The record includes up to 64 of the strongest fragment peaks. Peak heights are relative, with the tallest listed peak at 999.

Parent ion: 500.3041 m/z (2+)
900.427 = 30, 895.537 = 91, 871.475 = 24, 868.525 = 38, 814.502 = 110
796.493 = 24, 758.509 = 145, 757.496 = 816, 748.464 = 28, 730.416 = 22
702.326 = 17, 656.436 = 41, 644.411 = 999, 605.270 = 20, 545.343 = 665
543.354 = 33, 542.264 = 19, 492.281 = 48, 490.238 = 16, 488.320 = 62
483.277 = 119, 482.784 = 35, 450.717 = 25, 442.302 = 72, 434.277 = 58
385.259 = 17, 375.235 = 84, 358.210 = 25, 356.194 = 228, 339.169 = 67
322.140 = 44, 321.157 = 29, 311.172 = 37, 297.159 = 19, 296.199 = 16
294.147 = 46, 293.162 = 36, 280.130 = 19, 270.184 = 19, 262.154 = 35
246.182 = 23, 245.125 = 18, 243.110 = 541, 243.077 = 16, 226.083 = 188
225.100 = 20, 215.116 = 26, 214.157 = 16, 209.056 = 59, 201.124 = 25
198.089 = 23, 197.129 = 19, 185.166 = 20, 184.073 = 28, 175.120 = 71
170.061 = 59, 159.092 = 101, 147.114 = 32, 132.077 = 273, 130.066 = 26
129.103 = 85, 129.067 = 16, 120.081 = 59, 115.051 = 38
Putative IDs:
1. NQIVGILSR (prob. 99%)
Calculated mass: 998.5873 Da | Error: +6.4 ppm | Matched intensity: 66% | Protein: GTPase Era (era, Q72G11) | Protein positions: 45-53 | Taxon: Nitratidesulfovibrio vulgaris | Measured neutral mass: 998.594 Da | Residues whose order the peaks leave open: N1-Q2
Fragment assignments: 175.12 is y(1) | 262.15 is y(2) | 375.24 is y(3) | 488.32 is y(4) | 545.34 is y(5) | 644.41 is y(6) | 757.50 is y(7) | 243.11 is b(2) | 356.19 is b(3) | 245.13 is y(2)-NH3 | 358.21 is y(3)-NH3 | 868.53 is y(8)-NH3 | 434.28 is y(8)-H2O++ | 225.10 is b(2)-H2O | 226.08 is b(2)-NH3 | 339.17 is b(3)-NH3 | 215.12 is a(2) | 201.12 is internal LS | 270.18 is internal IVG
Probably mixed in: WGTLTPVVK, charge 2, m/z 500.80; its peaks: 147.11 is y(1) | 246.18 is y(2) | 442.30 is y(4) | 543.35 is y(5) | 656.44 is y(6) | 814.50 is y(8)

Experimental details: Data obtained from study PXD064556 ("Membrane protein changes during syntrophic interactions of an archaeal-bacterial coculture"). The study's record names Nitratidesulfovibrio vulgaris str. Hildenborough and Methanococcus maripaludis S2. Sample conditions: material: whole cells; medium: CCMA medium, anaerobic, 37 °C; time: stationary phase. Peptides were produced with trypsin as the protease. How were the spectra acquired? On Orbitrap Exploris 480, using HCD.